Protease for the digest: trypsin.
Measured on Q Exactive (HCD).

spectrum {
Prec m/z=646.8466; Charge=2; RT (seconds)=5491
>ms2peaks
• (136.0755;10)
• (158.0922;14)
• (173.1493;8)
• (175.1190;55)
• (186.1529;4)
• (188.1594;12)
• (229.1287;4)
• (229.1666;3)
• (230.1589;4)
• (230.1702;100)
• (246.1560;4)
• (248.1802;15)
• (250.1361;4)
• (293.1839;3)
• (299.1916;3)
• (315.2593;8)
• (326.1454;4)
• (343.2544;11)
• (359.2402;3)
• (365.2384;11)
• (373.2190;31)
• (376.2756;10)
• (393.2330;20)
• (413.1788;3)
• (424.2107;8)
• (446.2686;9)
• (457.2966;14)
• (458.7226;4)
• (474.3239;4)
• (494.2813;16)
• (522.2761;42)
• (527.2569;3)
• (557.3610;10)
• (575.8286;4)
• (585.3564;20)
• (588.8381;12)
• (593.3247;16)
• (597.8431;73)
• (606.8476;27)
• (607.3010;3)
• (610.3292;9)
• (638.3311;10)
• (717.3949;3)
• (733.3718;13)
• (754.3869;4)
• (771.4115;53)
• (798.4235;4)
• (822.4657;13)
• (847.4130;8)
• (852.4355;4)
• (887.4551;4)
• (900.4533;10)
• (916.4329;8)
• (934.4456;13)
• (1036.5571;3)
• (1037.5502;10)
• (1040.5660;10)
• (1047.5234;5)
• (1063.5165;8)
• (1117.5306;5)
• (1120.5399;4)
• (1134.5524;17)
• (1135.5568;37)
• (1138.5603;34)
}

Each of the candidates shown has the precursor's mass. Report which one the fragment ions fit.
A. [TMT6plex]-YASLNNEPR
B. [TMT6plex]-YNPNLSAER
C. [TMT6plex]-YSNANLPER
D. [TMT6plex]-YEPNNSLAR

D. b and y ion matches: 3 for A, 3 for B, 3 for C and 12 for D.

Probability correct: 99%
Peak annotations:
y1	175.12
y2	246.16
y3	359.24
y4	446.27
y7	771.41
y8	900.45
b1	393.23
b2	522.28
b4	733.37
b5	847.41
b6	934.45
b7	1047.52
y1-17	158.09
y2-17	229.13
y7-17	754.39
b6-18	916.43
a1	365.24
a2	494.28
prec-17^2+	638.33
int PNN	326.15
int PNNS	413.18
imm. Y	136.08
whole tag	230.17